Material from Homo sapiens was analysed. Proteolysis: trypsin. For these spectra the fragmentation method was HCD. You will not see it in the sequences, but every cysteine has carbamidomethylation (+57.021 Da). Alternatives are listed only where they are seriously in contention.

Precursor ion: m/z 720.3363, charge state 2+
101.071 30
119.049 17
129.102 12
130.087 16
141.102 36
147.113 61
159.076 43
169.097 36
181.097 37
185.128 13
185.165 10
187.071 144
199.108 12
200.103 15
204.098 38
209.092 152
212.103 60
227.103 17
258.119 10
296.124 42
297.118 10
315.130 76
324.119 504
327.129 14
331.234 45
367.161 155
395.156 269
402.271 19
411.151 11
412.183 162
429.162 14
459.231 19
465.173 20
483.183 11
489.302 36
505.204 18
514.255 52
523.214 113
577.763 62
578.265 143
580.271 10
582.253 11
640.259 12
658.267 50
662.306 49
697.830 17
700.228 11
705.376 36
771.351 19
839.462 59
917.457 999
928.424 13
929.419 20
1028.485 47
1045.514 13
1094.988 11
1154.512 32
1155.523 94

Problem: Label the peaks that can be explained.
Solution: 917.457 (y9); 324.119 (b3); 395.156 (b4); 412.183 (internal-PDAQ); 367.161 (a4); 209.092 (b2); 187.071 (internal-DA); 523.214 (b5); 315.130 (internal-DAQ); 147.113 (y1); 514.255 (y10-H2O^2+); 1028.485 (y10-NH3); 331.234 (y3); 159.076 (internal-SA); 296.124 (a3); 181.097 (a2); 489.302 (y5); 705.376 (y7); 101.071 (Q immonium); 402.271 (y4); 459.231 (y9^2+); 505.204 (b5-H2O); 130.087 (y1-NH3); 200.103 (internal-AQ); 429.162 (internal-PDSE); 1045.514 (y10); 185.128 (internal-AL); 129.102 (y1-H2O)

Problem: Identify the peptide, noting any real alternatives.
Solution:
#1 [Gln->pyro-Glu]-QPDAQPDSESAALK (confidence 99%)

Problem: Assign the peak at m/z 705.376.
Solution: m/z 705.376: y7, the last 7 residues (SESAALK), charge 1+.